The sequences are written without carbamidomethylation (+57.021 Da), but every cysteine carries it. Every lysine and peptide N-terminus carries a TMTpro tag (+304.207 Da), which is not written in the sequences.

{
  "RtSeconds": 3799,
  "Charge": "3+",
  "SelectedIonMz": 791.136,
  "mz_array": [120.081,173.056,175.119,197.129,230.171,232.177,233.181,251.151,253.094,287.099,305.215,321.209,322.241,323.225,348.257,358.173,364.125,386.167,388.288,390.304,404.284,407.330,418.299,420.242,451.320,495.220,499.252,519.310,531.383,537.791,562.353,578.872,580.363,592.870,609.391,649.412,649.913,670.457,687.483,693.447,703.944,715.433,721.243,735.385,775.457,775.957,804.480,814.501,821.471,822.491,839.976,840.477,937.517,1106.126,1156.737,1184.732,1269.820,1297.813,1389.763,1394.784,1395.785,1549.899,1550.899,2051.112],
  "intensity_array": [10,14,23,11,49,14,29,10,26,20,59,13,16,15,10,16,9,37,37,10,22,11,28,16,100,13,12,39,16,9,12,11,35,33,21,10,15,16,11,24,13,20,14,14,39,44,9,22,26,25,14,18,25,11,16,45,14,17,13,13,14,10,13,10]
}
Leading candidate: LLRPSLAELHDELEK
How sure: near certain
Matched intensity: 51%; Backbone bonds with an ion: 10 of 14; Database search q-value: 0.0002; Observed mass: 2370.386 Da; Residues whose order the peaks leave open: P4-E8
Identified fragments: 451.320 = y1, 580.363 = y2, 693.447 = y3, 822.491 = y4, 937.517 = y5, 537.791 = y6 2+, 418.299 = b1, 531.383 = b2, 687.483 = b3, 1184.732 = b8, 592.870 = b8 2+, 1297.813 = b9, 649.412 = b9 2+, 1549.899 = b11, 775.457 = b11 2+, 839.976 = b12 2+, 562.353 = y2-H2O, 804.480 = y4-H2O, 670.457 = b3-NH3, 390.304 = a1, 1156.737 = a8, 1269.820 = a9, 495.220 = internal ELHD, 305.215 = tag ion, 649.913 = b9 2+ M+1, 775.957 = b11 2+ M+1, 840.477 = b12 2+ M+1, 1550.899 = b11 M+1

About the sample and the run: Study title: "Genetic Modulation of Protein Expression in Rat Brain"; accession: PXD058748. Sample from Rattus norvegicus. The sample: material: whole brain. The enzyme used for digestion was trypsin. Instrument: Orbitrap Fusion, HCD.